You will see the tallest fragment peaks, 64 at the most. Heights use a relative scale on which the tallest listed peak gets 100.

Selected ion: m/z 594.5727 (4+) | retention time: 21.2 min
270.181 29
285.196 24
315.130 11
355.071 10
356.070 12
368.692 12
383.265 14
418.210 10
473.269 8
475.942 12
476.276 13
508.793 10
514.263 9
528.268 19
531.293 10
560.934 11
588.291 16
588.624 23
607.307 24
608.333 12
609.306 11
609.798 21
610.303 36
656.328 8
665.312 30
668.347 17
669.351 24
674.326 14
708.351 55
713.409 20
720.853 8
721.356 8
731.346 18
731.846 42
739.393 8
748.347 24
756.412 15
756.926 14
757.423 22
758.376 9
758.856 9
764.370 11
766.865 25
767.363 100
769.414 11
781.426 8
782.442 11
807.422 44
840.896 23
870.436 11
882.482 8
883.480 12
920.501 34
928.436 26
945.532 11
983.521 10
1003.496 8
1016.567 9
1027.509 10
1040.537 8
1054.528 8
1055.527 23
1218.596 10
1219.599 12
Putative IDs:
1) AAQEHQVVSPLAQAGLTKEEIR, highly likely, 90%
Formula: C102H171N31O34; Error: +0.5 ppm; Matched intensity: 17%; Backbone bonds with an ion: 7 of 21; Protein: Asparagine synthetase domain-containing protein (MXAN_4063, Q1D532); Species: Myxococcus xanthus; Neutral mass: 2374.262 Da; Residues whose order the peaks leave open: A1-Q6, P10-L11, A12-Q13, G15-R22
Marked peaks:
270.181 29 unknown
285.196 24 unknown
315.130 11 unknown
355.071 10 unknown
356.070 12 unknown
368.692 12 unknown
383.265 14 unknown
418.210 10 unknown
473.269 8 y8^2
475.942 12 y13^3
476.276 13 y13^3+i
508.793 10 y9^2
514.263 9 unknown
528.268 19 y4-H2O
531.293 10 unknown
560.934 11 unknown
588.291 16 unknown
588.624 23 unknown
607.307 24 unknown
608.333 12 y11^2
609.306 11 unknown
609.798 21 unknown
610.303 36 unknown
656.328 8 unknown
665.312 30 b6
668.347 17 unknown
669.351 24 unknown
674.326 14 unknown
708.351 55 unknown
713.409 20 y13^2
720.853 8 unknown
721.356 8 unknown
731.346 18 unknown
731.846 42 unknown
739.393 8 unknown
748.347 24 unknown
756.412 15 unknown
756.926 14 y14^2
757.423 22 y6-H2O
758.376 9 unknown
758.856 9 unknown
764.370 11 b7
766.865 25 unknown
767.363 100 unknown
769.414 11 unknown
781.426 8 unknown
782.442 11 unknown
807.422 44 unknown
840.896 23 unknown
870.436 11 unknown
882.482 8 unknown
883.480 12 unknown
920.501 34 unknown
928.436 26 unknown
945.532 11 y8
983.521 10 unknown
1003.496 8 unknown
1016.567 9 y9
1027.509 10 unknown
1040.537 8 unknown
1054.528 8 unknown
1055.527 23 unknown
1218.596 10 unknown
1219.599 12 unknown
Probable co-eluting peptide: GLVLVTGTTGSGK/2 at m/z 595.34, with 270.181 -> b3 | 383.265 -> b4 | 607.307 -> y7 | 708.351 -> y8 | 807.422 -> y9 | 920.501 -> y10

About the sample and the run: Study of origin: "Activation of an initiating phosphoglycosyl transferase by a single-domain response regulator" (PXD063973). Material from Myxococcus xanthus DK 1622 was analysed. Experimental condition: strain: DK1622 background; material: cells. Digestion protease: trypsin. Instrument: Orbitrap Exploris 480; fragmentation: HCD.